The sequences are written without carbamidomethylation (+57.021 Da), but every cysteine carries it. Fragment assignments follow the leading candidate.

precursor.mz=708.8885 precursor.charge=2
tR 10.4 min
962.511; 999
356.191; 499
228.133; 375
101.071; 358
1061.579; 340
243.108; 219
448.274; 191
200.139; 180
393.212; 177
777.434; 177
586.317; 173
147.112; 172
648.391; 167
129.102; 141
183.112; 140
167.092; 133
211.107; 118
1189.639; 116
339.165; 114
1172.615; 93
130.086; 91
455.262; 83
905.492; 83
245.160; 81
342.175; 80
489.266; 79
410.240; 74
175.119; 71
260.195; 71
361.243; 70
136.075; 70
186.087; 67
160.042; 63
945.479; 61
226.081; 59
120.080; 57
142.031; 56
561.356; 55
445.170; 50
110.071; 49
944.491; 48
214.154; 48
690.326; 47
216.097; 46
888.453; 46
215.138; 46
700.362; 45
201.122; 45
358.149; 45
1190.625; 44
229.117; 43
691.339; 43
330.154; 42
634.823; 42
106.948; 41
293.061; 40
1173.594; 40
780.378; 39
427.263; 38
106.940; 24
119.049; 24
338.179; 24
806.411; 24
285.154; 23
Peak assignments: {"147.112": "y1", "260.195": "y2", "361.243": "y3", "448.274": "y4", "561.356": "y5", "648.391": "y6", "777.434": "y7", "905.492": "y8", "962.511": "y9", "1061.579": "y10", "1189.639": "y11", "228.133": "b2", "356.191": "b3", "455.262": "b4", "129.102": "y1-H2O", "130.086": "y1-NH3", "945.479": "y9-NH3", "1172.615": "y11-NH3", "586.317": "y11-H2O²⁺", "211.107": "b2-NH3", "338.179": "b3-H2O", "339.165": "b3-NH3", "200.139": "a2", "427.263": "a4", "183.112": "int SL-H2O", "186.087": "int GQ", "201.122": "int SL", "215.138": "int TI", "243.108": "int NQ", "285.154": "int QVG", "342.175": "int NQV", "101.071": "imm(Q)"}
Candidate: LNQVGQESLSTIK, very strong, 99%
Error: +0.3 ppm
Share of listed intensity explained: 75%
Bond coverage: 11 of 12

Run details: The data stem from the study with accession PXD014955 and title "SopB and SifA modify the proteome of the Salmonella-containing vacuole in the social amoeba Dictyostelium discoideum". Organisms in this study: Dictyostelium discoideum and Salmonella enterica subsp. enterica serovar Typhimurium str. 14028S. Proteins were proteolysed with trypsin. Instrument: Q Exactive, HCD.